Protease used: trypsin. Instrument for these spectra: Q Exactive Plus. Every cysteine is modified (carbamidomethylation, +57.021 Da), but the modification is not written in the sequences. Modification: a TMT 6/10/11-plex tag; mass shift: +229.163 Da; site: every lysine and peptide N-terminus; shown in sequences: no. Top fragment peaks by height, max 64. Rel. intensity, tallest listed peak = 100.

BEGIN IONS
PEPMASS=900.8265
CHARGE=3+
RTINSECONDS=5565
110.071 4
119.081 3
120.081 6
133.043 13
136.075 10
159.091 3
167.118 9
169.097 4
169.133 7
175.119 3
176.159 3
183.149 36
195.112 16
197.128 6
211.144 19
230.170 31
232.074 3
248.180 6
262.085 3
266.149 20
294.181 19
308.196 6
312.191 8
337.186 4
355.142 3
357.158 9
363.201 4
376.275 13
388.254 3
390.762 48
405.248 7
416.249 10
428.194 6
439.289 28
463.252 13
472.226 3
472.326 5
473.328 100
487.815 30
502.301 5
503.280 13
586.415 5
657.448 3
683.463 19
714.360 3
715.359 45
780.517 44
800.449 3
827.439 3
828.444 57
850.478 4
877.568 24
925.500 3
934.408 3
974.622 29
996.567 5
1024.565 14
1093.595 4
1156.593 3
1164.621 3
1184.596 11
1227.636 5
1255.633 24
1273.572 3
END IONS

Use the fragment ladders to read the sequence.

Neutral precursor mass: 2699.458 Da, from m/z 900.8265 at charge 3+.

y series | from C-terminus | start H2O + H+ (19.018):
y1 376.275: +357.257 = K(+229.16)
y2 473.328: +97.053 = P
y3 586.415: +113.087 = L/I
y4 683.463: +97.048 = P
y5 780.517: +97.054 = P
y6 877.568: +97.051 = P
y7 974.622: +97.054 = P
Subtracting the last y ion from MH+: 1725.84 = residues left unassigned

b fragments, read from the N-terminus, starting with one proton (1.007):
b1 416.249: +415.242 = W with the terminal +229.16
b2 503.280: +87.031 = S
b4 715.359: +212.079 = a gap that may be D + P (this step gives no order)
b5 828.444: +113.085 = L/I
b6 925.500: +97.056 = P
b7 1024.565: +99.065 = V
b8 1184.596: +160.031 = C(+57.02)
b9 1255.633: +71.037 = A

From b 1255.633, y 974.622 and the neutral mass: 471.22 = residues left unassigned

That gives WS[gap 212.079]LPVCA[gap 471.22]PPPPLPK; these steps do not settle the rest. L = Leu or Ile.

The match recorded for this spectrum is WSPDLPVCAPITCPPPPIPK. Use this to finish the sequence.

PD weighs 212.080, for the gap of 212.079.
PITC(cam) weighs 471.215, for the gap of 471.22.
Its calculated mass is 2699.458 Da, and the precursor gives 2699.458.

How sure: very high
Fragment assignments:
473.328,y2
828.444,b5
390.762,y5^2+
715.359,b4
780.517,y5
183.149,int LP-28
230.170,whole tag
487.815,y7^2+
974.622,y7
439.289,y6^2+
877.568,y6
1255.633,b9
683.463,y4
211.144,int LP
294.181,int PIT-18
195.112,int PP
1024.565,b7
503.280,b2
376.275,y1
133.043,C(cam) immonium
1184.596,b8
416.249,b1
167.118,int PP-28
357.158,int PVC
312.191,int PIT
169.133,int PV-28
405.248,int PPPI
308.196,int PPI
197.128,int PV
428.194,int PVCA
586.415,y3
502.301,int PPPPI
1227.636,a9
996.567,a7
169.097,int AP
925.500,b6
159.091,W immonium
262.085,int TC
388.254,a1
800.449,a5
232.074,int CA
355.142,int CPP